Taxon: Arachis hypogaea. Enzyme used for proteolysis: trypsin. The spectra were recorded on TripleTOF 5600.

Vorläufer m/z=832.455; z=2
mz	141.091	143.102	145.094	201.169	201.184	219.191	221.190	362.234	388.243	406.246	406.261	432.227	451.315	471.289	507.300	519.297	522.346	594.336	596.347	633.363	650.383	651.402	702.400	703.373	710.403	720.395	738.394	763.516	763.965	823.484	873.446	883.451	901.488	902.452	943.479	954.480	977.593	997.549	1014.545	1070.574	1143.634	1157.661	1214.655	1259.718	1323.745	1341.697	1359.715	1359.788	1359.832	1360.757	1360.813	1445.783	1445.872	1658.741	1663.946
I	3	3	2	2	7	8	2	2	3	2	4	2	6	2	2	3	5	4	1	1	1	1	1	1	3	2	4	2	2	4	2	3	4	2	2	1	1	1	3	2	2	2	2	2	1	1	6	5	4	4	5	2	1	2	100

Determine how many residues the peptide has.
Length: 10 residues.

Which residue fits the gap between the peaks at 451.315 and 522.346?
Delta = 71.031; match: alanine (A) (residue mass 71.037).

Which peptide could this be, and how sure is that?
[+304.2054]-TTSGSYLQAK[+304.2054]
Conf.: high

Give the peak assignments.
[(406.261, "b1"), (451.315, "y1"), (507.300, "b2"), (522.346, "y2"), (594.336, "b3"), (633.363, "b4-18"), (720.395, "b5-18"), (738.394, "b5"), (823.484, "precursor-18^2+"), (883.451, "b6-18"), (1014.545, "b7"), (1157.661, "y8"), (1663.946, "precursor")]

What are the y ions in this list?
y1, y2 and y8.

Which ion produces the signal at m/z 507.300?
Identity of m/z 507.300: b2 - the first 2 residues (TT), charge 1+.

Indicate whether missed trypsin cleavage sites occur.
None present.